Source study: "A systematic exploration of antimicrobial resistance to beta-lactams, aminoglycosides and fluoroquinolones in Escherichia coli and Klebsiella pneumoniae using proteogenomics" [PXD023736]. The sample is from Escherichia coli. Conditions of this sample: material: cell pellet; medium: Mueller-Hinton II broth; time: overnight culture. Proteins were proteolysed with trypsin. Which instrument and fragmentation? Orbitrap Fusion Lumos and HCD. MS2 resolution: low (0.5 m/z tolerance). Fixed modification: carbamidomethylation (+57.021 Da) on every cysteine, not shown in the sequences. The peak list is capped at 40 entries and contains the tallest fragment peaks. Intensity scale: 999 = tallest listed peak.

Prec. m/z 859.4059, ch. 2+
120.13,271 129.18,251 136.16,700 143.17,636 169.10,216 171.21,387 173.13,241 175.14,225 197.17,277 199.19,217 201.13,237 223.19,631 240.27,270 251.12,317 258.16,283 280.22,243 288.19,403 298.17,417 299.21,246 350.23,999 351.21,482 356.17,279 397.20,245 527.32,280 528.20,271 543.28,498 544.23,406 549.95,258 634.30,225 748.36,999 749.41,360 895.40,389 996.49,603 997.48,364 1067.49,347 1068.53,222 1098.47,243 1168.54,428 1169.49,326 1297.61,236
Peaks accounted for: 175.14 (y1 +R), 748.36 (y7), 895.40 (y8 +F), 996.49 (y9 +T), 1067.49 (y10 +A), 1168.54 (y11 +T), 1297.61 (y12 +E), 171.21 (b2 +GI), 258.16 (b3 +S), 240.27 (b3-H2O), 143.17 (a2), 634.30 (y6-NH3 or b6-NH3), 120.13 (imm(F)), 136.16 (imm(Y)), 749.41 (y7 iso1), 997.48 (y9 iso1), 1068.53 (y10 iso1), 1169.49 (y11 iso1)
Sequence: GISYETATFPW(+3.99)AASGR [0.80]; or none of these [0.20]